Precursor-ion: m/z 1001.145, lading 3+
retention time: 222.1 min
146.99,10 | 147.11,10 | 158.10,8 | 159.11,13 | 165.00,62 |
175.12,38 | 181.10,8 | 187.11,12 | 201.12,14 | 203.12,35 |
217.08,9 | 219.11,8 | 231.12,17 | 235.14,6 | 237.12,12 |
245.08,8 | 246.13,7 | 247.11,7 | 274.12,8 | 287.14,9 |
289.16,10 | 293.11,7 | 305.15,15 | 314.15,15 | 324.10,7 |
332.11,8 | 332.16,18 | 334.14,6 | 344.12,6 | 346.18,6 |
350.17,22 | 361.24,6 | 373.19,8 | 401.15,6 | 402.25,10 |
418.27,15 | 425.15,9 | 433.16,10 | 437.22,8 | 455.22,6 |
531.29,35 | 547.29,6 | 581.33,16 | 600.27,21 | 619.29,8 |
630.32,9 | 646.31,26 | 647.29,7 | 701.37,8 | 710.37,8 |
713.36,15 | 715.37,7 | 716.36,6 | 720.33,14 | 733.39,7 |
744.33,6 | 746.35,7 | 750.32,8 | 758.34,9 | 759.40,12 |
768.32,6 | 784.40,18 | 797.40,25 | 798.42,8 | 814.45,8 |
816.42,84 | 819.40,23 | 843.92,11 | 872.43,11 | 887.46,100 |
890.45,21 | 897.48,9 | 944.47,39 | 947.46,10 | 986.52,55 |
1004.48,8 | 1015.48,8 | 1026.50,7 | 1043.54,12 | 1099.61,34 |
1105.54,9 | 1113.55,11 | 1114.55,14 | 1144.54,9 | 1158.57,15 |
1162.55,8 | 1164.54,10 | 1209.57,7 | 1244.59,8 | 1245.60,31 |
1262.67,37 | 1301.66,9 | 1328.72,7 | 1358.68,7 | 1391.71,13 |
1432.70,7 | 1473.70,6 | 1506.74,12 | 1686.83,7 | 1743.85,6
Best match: SVYVGNLSYEVTSEDLSDVFSEYGTIK - 99%
Modified residues: none
Elemental formula: C134H201N29O49
Theoretical neutral mass: 3000.4128 Da
Intensity explained: 21%
Cleavages seen: 15 of 26
Measured neutral mass: 3000.413 Da
Peak assignments:
y1 147.11
y3 361.24
y4 418.27
y5 581.33
y6 710.37
y7 797.40
y8 944.47
y9 1043.54
y10 1158.57
y11 1245.60
y12 1358.68
y13 1473.70
b2 187.11
b3 350.17
b7 733.39
y4-NH3 2+ 201.12
y9-NH3 1026.50
b3-H2O 332.16
b7-H2O 715.37
b7-NH3 716.36
a2 159.11
internal SED 332.11
internal TSED 433.16

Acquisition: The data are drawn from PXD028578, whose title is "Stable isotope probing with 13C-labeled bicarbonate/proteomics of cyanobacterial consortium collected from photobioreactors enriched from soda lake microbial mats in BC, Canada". Cell pellets lysed in SDT buffer with bead beating and heating; FASP tryptic digestion; nanoLC on 50 cm PepMap C18 column, 260 min gradient, Q Exactive Plus Orbitrap; 13C/12C of peptides by Calis-p. Recorded for this sample: organism: cyanobacterial consortium (Candidatus Phormidium alkaliphilum with heterotrophic bacteria); material: cell pellet; treatment: 13C-bicarbonate (2% 13C); setting: stirred photobioreactor, 16:8 h light:dark. Enzyme used for proteolysis: trypsin. Fragmentation: HCD.